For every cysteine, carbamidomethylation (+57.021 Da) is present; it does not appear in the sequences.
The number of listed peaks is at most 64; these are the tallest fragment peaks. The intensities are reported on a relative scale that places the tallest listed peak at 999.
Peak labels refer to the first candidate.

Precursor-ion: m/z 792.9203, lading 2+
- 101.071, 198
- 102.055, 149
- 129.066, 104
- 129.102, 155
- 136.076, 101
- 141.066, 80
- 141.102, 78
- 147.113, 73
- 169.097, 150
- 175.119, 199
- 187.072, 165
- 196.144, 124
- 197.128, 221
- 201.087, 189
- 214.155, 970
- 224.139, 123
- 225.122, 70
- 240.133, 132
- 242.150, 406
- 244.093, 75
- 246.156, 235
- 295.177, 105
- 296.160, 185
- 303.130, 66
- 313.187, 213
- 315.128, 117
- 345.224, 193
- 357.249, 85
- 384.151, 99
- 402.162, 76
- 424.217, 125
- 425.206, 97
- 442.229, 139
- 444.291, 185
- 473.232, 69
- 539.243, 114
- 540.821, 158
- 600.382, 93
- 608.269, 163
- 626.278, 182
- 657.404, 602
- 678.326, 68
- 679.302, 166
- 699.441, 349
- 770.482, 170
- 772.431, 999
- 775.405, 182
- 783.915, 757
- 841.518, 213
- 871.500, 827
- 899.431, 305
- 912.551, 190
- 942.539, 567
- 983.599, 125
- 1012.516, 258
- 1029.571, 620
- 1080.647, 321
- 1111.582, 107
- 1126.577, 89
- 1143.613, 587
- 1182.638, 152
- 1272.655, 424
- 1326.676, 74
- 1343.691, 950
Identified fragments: 772.431 [y8], 214.155 [a2], 1343.691 [y14], 871.500 [y9], 783.915 [parent-H2O 2+], 1029.571 [y11], 657.404 [y7], 1143.613 [y12], 942.539 [y10], 1272.655 [y13], 242.150 [b2], 246.156 [y2], 313.187 [b3], 175.119 [y1], 101.071 [a1], 345.224 [y3], 201.087 [internal-AE], 296.160 [b3-NH3], 444.291 [y4], 626.278 [b6-NH3], 102.055 [imm(E)], 442.229 [b4], 424.217 [b4-H2O], 224.139 [b2-H2O], 315.128 [internal-AEN], 539.243 [b5-NH3], 295.177 [b3-H2O], 425.206 [b4-NH3], 600.382 [y6], 1126.577 [y12-NH3], 402.162 [internal-AENS], 244.093 [internal-EN], 1326.676 [y14-NH3], 225.122 [b2-NH3]
Best candidate: QIAENSAVDGGVVVAR - 0.99
Calculated mass: 1583.8267 Da | Precursor error: -0.4 ppm | Cleavages seen: 13 of 15 | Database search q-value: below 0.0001 | Residues the ladder does not order: Q1-I2, G11-V12
Probable co-eluting peptide: SSQVAVLGDVNNPQR [z=2] - 303.130 [b3], 473.232 [b5], 899.431 [y8], 1012.516 [y9], 1111.582 [y10]

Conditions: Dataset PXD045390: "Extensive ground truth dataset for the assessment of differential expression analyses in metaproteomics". Cleaved with trypsin. The mass spectrometer used was Orbitrap Exploris 480, with HCD as the fragmentation method.